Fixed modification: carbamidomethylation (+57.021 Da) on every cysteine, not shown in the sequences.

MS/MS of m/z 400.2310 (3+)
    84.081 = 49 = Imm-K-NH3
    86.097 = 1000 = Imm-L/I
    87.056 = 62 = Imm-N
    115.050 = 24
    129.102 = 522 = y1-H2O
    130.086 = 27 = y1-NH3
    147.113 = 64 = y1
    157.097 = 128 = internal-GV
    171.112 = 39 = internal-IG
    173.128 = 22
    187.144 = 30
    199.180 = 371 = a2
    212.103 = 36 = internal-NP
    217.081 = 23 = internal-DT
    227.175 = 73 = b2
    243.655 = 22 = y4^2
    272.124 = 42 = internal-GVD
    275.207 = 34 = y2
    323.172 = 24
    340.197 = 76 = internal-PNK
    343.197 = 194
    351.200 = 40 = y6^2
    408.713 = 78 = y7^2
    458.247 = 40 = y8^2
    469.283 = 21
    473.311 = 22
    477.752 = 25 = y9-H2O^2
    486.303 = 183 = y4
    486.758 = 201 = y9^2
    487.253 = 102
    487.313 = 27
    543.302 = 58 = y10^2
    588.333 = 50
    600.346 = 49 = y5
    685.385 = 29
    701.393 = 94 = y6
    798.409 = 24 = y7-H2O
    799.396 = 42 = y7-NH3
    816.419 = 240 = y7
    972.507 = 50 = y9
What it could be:
  IIGVDTNPNKK, secure
Formula: C52H91N15O17
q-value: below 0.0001
Taxon: Nezara viridula
Neutral mass: 1197.671 Da

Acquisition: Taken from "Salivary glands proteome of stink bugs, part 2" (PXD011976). Organism of origin: Nezara viridula. Recorded for this sample: material: salivary glands; sex and stage: mature female; extract: soluble protein extract, trypsin digest. enzyme=trypsin. Data were collected on Q Exactive Plus.